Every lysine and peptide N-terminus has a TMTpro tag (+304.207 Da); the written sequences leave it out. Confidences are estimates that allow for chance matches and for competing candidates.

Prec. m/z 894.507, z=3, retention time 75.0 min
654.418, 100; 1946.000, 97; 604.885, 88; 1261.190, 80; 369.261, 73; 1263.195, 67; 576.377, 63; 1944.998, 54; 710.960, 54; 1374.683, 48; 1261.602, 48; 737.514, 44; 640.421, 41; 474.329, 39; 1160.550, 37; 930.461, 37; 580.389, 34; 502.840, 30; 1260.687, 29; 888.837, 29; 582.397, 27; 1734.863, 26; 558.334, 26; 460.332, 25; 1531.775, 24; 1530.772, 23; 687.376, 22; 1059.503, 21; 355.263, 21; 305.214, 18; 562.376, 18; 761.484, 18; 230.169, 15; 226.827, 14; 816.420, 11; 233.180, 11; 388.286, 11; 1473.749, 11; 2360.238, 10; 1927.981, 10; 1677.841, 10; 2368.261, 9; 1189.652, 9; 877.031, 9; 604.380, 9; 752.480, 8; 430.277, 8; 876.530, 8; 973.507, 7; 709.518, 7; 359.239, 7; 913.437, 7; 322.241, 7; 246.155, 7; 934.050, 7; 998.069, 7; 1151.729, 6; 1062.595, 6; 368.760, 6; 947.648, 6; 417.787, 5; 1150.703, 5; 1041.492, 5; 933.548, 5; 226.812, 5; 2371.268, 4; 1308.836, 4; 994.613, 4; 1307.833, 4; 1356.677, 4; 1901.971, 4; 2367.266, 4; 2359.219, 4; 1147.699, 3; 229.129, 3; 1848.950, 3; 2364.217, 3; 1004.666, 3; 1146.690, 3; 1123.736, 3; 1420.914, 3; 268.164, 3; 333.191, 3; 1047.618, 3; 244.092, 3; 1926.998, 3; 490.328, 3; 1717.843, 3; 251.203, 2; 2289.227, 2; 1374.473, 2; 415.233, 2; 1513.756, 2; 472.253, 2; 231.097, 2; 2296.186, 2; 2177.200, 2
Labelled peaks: 246.155 is y2, 359.239 is y3, 430.277 is y4, 558.334 is y5, 687.376 is y6, 816.420 is y7, 930.461 is y8, 1059.503 is y9, 1160.550 is y10, 1261.602 is y11, 1374.683 is y12, 1473.749 is y13, 1530.772 is y14, 1677.841 is y15, 1734.863 is y16, 1944.998 is y18, 737.514 is b1, 369.261 is b1++, 417.787 is b2++, 947.648 is b3, 474.329 is b3++, 1004.666 is b4, 502.840 is b4++, 576.377 is b5++, 604.885 is b6++, 1307.833 is b7, 654.418 is b7++, 1420.914 is b8, 710.960 is b8++, 761.484 is b9++, 876.530 is b11++, 933.548 is b12++, 998.069 is b13++, 1062.595 is b14++, 229.129 is y2-NH3, 913.437 is y8-NH3, 1041.492 is y9-H2O, 1356.677 is y12-H2O, 1513.756 is y14-NH3, 1717.843 is y16-NH3, 1926.998 is y18-H2O, 1927.981 is y18-NH3, 752.480 is b9-H2O++, 709.518 is a1, 888.837 is precursor-NH3+++, 231.097 is internal-TE, 244.092 is internal-EN, 268.164 is internal-PIG, 415.233 is internal-PIGF, 472.253 is internal-PIGFG, 305.214 is cleaved tag, 877.031 is b11++ isotope, 934.050 is b12++ isotope, 1308.836 is b7 isotope, 1531.775 is y14 isotope, 1946.000 is y18 isotope
Likeliest peptide: KPIGFGVLTTENEEQALAR
Probability correct: 0.99
Other contenders: -
Modified residues: only the fixed ones
Elemental formula: C107[13C]14H199N27[15N]4O36
Bonds covered: 17 of 18
Measured neutral mass: 2680.499 Da
Order not shown by the fragments: A18-R19

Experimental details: The sample under study is from Bdellovibrio bacteriovorus HD100. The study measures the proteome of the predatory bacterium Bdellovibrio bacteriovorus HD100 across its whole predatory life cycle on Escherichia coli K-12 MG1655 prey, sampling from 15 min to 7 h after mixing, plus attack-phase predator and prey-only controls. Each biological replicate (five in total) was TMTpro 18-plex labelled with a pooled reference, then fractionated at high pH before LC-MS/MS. Proteolysis was carried out with trypsin. Instrument = Orbitrap Fusion Lumos.